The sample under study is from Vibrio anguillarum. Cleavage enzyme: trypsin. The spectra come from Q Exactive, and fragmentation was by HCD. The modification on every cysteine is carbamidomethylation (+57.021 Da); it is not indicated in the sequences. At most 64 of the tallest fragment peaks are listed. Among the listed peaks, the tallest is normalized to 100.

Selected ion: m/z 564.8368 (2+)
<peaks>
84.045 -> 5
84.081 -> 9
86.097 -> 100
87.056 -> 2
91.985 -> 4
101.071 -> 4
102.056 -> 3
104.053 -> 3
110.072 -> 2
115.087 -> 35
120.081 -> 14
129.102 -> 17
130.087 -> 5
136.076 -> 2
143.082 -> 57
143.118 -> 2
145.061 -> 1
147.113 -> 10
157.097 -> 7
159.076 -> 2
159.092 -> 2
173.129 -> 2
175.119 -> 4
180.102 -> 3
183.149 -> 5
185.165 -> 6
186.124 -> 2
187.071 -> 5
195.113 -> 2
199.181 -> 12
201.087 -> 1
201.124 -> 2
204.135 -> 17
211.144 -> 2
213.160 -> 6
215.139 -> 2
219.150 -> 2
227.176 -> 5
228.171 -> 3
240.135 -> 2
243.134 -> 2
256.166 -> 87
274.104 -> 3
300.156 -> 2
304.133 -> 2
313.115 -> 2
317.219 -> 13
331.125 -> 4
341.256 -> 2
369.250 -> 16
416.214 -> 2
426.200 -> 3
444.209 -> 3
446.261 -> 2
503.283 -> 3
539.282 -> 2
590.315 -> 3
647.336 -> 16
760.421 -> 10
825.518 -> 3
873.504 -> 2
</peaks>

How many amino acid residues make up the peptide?
Its length is 11 residues.

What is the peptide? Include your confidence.
[Carbamyl]-VLLLGSGELGK
P(correct): 90%

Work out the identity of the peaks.
mz,ion
147.113,y1
204.135,y2
317.219,y3
446.261,y4
503.283,y5
590.315,y6
647.336,y7
760.421,y8
873.504,y9
143.082,b1
256.166,b2
369.250,b3
129.102,y1-H2O
130.087,y1-NH3
186.124,y2-H2O
115.087,a1
228.171,a2
341.256,a3
145.061,internal GS
159.076,internal GE-CO
187.071,internal GE
199.181,internal LL-CO
215.139,internal EL-CO
227.176,internal LL
243.134,internal EL
274.104,internal SGE
300.156,internal GEL
331.125,internal GSGE
84.045,immonium E-H2O
84.081,immonium K-NH3
86.097,immonium L/I
102.056,immonium E

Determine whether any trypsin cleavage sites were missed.
None present.

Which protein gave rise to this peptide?
Formate-dependent phosphoribosylglycinamide formyltransferase (purT, A0AAW4AGD6), residues 13 to 23.

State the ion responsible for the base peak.
The peak at m/z 86.097 is assigned to immonium L/I, which represents the immonium ion of leucine or isoleucine.